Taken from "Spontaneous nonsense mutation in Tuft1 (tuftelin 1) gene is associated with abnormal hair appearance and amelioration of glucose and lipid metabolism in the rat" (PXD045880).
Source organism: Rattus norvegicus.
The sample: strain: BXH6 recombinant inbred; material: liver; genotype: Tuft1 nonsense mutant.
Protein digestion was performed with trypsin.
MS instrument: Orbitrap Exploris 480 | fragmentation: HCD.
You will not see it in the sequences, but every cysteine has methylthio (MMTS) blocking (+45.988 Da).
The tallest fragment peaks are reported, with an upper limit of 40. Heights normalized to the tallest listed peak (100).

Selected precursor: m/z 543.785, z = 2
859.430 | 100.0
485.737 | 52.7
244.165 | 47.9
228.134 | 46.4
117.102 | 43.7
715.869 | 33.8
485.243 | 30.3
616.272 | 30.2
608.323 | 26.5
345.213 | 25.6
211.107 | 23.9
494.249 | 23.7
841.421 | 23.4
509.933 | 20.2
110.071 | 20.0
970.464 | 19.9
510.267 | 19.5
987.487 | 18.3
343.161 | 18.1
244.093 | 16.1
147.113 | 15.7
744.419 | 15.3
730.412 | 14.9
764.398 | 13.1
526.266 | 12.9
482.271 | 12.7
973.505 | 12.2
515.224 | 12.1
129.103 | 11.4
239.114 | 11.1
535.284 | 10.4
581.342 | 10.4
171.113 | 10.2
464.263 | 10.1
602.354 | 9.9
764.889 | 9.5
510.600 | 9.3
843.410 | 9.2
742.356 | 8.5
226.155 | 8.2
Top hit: VQDYVHTPK (prob. 99%)
Mods: none
Intensity explained: 65%
Bond coverage: 8 of 8
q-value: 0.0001
Species: Rattus norvegicus
Neutral mass: 1085.555 Da
Residues the ladder does not order: none
Fragment matches:
859.430 | 100.0 "y7"
485.737 | 52.7 "y8-NH3 2+"
244.165 | 47.9 "y2"
228.134 | 46.4 "b2"
117.102 | 43.7 "?"
715.869 | 33.8 "?"
485.243 | 30.3 "y8-H2O 2+"
616.272 | 30.2 "?"
608.323 | 26.5 "?"
345.213 | 25.6 "y3"
211.107 | 23.9 "b2-NH3"
494.249 | 23.7 "y8 2+"
841.421 | 23.4 "y7-H2O"
509.933 | 20.2 "?"
110.071 | 20.0 "Imm-H"
970.464 | 19.9 "y8-NH3"
510.267 | 19.5 "?"
987.487 | 18.3 "y8"
343.161 | 18.1 "b3"
244.093 | 16.1 "int QD"
147.113 | 15.7 "y1"
744.419 | 15.3 "?"
730.412 | 14.9 "?"
764.398 | 13.1 "?"
526.266 | 12.9 "?"
482.271 | 12.7 "y4"
973.505 | 12.2 "?"
515.224 | 12.1 "int DYVH"
129.103 | 11.4 "y1-H2O"
239.114 | 11.1 "int HT"
535.284 | 10.4 "?"
581.342 | 10.4 "y5"
171.113 | 10.2 "?"
464.263 | 10.1 "y4-H2O"
602.354 | 9.9 "?"
764.889 | 9.5 "?"
510.600 | 9.3 "?"
843.410 | 9.2 "?"
742.356 | 8.5 "b6"
226.155 | 8.2 "y2-H2O"